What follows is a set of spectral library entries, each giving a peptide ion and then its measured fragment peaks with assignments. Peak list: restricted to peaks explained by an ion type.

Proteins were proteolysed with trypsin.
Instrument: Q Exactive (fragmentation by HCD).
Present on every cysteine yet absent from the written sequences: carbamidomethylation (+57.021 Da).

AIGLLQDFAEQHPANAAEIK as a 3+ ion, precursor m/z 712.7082
[
1278.6489(10) = y12
1207.6115(10) = y11
1078.5677(8) = y10
976.4989(25) = y18(2+)
950.5075(21) = y9
891.4449(36) = y16(2+)
834.9037(26) = y15(2+)
826.3920(32) = y15-NH3(2+)
825.8987(10) = y15-H2O(2+)
813.4482(66) = y8
770.8734(30) = y14(2+)
639.8290(10) = y12(2+)
554.2564(8) = int(PANAAE)
391.1630(8) = int(QDF)
357.1779(13) = int(LQD)
355.2343(31) = b4
327.2396(31) = a4
284.1972(20) = int(IGL)
260.1973(25) = y2
244.0934(12) = int(QD)
242.1503(85) = b3
185.1288(41) = b2
171.1131(14) = int(IG)
157.1339(100) = a2
147.1131(22) = y1
143.1182(16) = int(IG-CO)
130.0866(8) = y1-NH3
129.1027(10) = y1-H2O
120.0812(15) = immonium F
110.0719(11) = immonium H
]
Chance of being right: 99%

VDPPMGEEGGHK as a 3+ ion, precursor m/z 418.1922
[
941.4163(52) = y9
923.4120(8) = y9-H2O
844.3622(34) = y8
713.3226(48) = y7
695.3143(10) = y7-H2O
527.2586(15) = y5
519.7385(100) = y10(2+)
512.2198(21) = int(PPMGE)
510.7332(25) = y10-H2O(2+)
471.2115(58) = y9(2+)
462.2077(17) = y9-H2O(2+)
409.2084(8) = b4
398.2153(26) = y4
383.1751(11) = int(PPMG)
346.8278(25) = y10(3+)
284.1710(10) = y2
255.1270(14) = y5-H2O(2+)
229.1012(12) = int(PM)
215.1032(50) = b2
201.1060(21) = int(PM-CO)
187.1082(64) = a2
147.1130(18) = y1
130.0869(12) = y1-NH3
129.1027(15) = y1-H2O
110.0717(21) = immonium H
104.0534(18) = immonium M
102.0556(20) = immonium E
]
Chance of being right: 99%